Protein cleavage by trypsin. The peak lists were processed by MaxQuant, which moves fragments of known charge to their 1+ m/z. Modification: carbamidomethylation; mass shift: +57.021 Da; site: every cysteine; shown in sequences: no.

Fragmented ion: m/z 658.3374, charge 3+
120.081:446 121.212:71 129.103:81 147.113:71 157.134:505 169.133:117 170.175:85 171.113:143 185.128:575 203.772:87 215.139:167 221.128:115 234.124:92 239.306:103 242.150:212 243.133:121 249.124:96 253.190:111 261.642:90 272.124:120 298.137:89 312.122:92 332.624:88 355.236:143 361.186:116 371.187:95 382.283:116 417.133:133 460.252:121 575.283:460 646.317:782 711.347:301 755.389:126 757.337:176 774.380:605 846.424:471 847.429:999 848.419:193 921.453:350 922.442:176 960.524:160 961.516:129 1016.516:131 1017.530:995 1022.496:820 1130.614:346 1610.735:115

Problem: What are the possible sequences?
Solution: EILQVGDPVTFQADVEGR
Posterior probability: 0.99
Close rivals: -

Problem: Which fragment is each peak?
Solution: y9 (1022.496), y6 (646.317), y7 (774.380), y5 (575.283), Imm-F (120.081), y8 (921.453), y7-17 (757.337), a2 (215.139), internal-ILQ (355.236), b7 (755.389), y4 (460.252), b2 (243.133), internal-VGD (272.124), y3 (361.186)

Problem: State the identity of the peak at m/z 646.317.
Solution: m/z 646.317 is identified as y6, representing the last 6 residues (ADVEGR), charge 1+.

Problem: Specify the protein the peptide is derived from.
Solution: Cold shock domain-containing protein E1 isoform X1 (LOC118261807, A0A9R0E6D1, Spodoptera frugiperda), residues 730 to 747; number of other genes with the same peptide: 2.

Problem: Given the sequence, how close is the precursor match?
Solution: Calculation gives m/z 658.3373, hence an error of +0.1 ppm.